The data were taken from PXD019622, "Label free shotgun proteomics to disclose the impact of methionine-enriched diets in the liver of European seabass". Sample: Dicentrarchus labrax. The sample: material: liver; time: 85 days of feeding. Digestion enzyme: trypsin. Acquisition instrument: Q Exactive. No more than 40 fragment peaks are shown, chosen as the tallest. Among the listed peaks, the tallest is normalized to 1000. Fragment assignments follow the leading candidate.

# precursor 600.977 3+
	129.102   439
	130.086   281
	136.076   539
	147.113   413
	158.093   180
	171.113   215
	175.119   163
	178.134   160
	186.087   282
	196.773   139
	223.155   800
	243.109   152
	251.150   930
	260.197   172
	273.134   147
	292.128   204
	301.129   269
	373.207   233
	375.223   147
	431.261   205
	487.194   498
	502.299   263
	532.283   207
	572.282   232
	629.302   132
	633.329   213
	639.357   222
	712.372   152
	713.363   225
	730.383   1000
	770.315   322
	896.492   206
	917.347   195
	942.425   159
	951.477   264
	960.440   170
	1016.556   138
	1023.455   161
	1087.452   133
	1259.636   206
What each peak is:
m/z 129.102: y(1)-H2O
m/z 130.086: y(1)-NH3
m/z 136.076: imm(Y)
m/z 147.113: y(1)
m/z 223.155: a(2)
m/z 251.150: b(2)
m/z 431.261: y(4)
m/z 502.299: y(5)
m/z 629.302: b(5)
m/z 639.357: y(6)
m/z 896.492: y(9)
m/z 1259.636: y(12)
Peptide: HIYQSFESAVHAGQVK
P(correct): 0.90
Matched intensity: 42% | Bond coverage: 8 of 15 | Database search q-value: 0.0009 | From protein: Plectin b (plecb, A0A8C4DZ82) | Location: 1479-1494 | Protein's organism: Dicentrarchus labrax | Order taken from the database: H1-I2, Y3-Q4, F6-E7, S8-V10, G13-V15